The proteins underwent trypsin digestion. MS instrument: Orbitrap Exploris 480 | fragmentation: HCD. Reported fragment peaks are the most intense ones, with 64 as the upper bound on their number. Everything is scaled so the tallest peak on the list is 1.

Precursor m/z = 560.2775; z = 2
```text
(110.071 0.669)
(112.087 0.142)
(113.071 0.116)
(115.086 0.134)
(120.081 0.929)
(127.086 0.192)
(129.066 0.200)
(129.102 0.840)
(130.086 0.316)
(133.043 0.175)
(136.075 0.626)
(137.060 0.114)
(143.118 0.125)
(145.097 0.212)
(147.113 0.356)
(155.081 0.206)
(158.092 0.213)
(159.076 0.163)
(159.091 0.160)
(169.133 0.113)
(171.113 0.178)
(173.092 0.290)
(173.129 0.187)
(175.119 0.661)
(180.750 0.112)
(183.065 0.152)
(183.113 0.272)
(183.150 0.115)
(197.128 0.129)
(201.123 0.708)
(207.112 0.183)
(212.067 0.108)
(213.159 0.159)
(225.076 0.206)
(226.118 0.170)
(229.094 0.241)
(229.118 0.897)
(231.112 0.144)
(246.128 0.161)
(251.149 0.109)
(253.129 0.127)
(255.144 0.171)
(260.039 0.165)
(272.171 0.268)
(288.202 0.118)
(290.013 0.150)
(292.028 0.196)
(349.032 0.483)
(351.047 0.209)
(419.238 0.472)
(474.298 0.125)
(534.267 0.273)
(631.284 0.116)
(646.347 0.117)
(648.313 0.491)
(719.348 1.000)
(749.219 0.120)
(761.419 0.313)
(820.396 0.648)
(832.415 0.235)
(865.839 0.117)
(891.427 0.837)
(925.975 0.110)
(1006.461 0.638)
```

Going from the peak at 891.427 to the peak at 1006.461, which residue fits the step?
Between the peaks lies a gap of 115.034, matching aspartate (D), for which the residue mass is 115.027.

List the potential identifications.
LDATANDFPR (high)

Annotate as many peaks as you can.
y1 175.119 | y2 272.171 | y3 419.238 | y4 534.267 | y5 648.313 | y6 719.348 | y7 820.396 | y8 891.427 | y9 1006.461 | b2 229.118 | y1-NH3 158.092 | y2-NH3 255.144 | y5-NH3 631.284 | a2 201.123 | internal AT-CO 145.097 | internal AT-H2O 155.081 | internal AT 173.092 | R-NH3 immonium 112.087 | F immonium 120.081

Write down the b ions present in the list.
b2.

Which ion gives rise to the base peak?
At m/z 719.348: y6, corresponding to the last 6 residues (ANDFPR), charge 1+.

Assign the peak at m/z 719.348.
The ion y6 accounts for m/z 719.348: the last 6 residues (ANDFPR), charge 1+.

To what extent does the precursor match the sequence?
The theoretical value, m/z 560.2751, yields a relative error of +4.3 ppm.